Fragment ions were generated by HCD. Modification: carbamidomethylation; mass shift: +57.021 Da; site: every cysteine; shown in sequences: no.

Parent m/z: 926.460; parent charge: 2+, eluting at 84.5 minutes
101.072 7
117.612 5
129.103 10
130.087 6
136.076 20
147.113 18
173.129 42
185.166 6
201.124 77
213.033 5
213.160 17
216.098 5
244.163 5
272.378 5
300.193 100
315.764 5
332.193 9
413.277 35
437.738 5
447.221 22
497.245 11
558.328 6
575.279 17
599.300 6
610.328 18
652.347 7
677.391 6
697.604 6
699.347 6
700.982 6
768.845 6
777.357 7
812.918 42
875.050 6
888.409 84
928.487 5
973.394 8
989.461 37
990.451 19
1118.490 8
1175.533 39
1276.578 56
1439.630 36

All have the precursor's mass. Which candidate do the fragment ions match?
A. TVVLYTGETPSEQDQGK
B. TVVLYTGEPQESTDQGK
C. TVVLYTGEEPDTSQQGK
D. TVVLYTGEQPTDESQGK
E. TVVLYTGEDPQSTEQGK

Candidate A. Number of matched b and y ions: 14 for A, 12 for B, 11 for C, 11 for D and 11 for E.

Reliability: near certain
Assigned peaks: {"b3": 300.19, "y8": 888.41, "b2": 201.12, "y12": 1276.58, "a2": 173.13, "y11": 1175.53, "y9": 989.46, "y13": 1439.63, "b4": 413.28, "y4": 447.22, "imm. Y": 136.08, "y1": 147.11, "y5": 575.28, "internal VL": 213.16, "y1-H2O": 129.10, "y3": 332.19, "y10": 1118.49, "imm. Q": 101.07, "y1-NH3": 130.09, "internal VL-CO": 185.17, "b6": 677.39, "b5-H2O": 558.33}